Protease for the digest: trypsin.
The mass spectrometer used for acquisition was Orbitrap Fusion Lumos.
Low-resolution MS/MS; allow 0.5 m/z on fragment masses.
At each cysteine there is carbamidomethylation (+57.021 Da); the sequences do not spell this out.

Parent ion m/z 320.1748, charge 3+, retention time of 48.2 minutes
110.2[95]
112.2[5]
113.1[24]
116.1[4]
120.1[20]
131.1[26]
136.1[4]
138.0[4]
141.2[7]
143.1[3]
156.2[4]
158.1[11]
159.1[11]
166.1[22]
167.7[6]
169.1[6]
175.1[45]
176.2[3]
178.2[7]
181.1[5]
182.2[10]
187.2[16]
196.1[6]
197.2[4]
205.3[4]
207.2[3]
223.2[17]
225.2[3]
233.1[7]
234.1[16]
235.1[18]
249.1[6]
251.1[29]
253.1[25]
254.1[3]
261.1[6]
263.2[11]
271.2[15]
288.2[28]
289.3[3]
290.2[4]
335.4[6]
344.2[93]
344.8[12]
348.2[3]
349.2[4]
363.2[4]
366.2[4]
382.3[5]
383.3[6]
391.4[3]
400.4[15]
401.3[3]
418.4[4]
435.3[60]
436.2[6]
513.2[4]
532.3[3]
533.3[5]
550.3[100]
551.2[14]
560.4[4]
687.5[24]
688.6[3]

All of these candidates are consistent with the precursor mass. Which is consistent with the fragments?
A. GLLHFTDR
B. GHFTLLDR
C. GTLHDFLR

C, GTLHDFLR. How many b and y ions does each candidate match? 5 for A, 4 for B and 9 for C.

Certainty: 0.99
Peak annotations: 175.1 [y1+ +R]; 288.2 [y2+ +L]; 435.3 [y3+ +F]; 550.3 [y4+ +D]; 687.5 [y5+ +H]; 344.2 [y5++]; 158.1 [y1-NH3+]; 271.2 [y2-NH3+]; 131.1 [a2+]; 110.2 [H immonium]; 120.1 [F immonium]; 436.2 [y3+ 13C]; 551.2 [y4+ 13C]; 688.6 [y5+ 13C]